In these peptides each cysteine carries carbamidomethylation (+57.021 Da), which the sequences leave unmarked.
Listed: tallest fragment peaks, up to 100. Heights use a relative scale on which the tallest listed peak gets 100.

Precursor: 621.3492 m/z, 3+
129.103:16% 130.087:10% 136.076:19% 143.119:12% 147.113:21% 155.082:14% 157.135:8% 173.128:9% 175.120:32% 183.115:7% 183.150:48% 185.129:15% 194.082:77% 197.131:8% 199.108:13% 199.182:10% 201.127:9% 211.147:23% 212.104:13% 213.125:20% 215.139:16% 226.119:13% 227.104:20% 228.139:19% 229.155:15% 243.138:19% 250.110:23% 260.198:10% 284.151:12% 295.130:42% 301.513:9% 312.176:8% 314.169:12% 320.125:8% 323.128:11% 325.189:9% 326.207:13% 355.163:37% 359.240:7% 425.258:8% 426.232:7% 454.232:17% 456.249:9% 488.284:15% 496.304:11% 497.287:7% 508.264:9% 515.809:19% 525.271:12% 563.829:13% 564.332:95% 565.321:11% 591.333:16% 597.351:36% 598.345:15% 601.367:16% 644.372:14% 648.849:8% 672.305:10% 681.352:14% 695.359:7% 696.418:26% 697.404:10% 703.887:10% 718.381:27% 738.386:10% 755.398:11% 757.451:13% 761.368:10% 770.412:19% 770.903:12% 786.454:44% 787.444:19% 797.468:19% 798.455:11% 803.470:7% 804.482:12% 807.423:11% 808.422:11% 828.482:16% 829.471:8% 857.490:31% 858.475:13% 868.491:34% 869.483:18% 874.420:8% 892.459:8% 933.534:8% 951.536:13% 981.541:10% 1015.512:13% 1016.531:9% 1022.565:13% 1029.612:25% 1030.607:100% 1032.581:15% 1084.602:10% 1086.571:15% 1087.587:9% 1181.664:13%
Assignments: y1 175.120, y3 359.240, y4 488.284, y5 601.367, y7 786.454, y8 857.490, y11 1084.602, y12 1181.664, y12++ 591.333, y15++ 703.887, b2 243.138, b3 314.169, b5 456.249, b8 681.352, b11 892.459, a2 215.139
Peptide candidates:
- LEAAAPGAPGGLAGQLEALR | 0.99
Mods: none
Calculated monoisotopic mass: 1861.0058 Da
Matched intensity: 16%
From protein: Exocyst complex component 3-like protein 2 (EXOC3L2, Q2M3D2)
Precursor neutral mass: 1861.026 Da
Residues whose order the peaks leave open: L1-E2, P6-A8, G14-Q15, A18-L19

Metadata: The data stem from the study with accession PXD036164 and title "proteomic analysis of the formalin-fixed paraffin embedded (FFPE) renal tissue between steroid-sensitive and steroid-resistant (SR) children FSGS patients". The sample comes from Homo sapiens. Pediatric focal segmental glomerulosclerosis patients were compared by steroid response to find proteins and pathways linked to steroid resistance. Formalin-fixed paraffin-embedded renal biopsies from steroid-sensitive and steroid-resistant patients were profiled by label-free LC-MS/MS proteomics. Experimental condition: material: kidney biopsy, formalin-fixed paraffin-embedded; clinical group: focal segmental glomerulosclerosis (children). Digestion protease: trypsin. The instrument in this experiment was Q Exactive HF; ions were fragmented by HCD.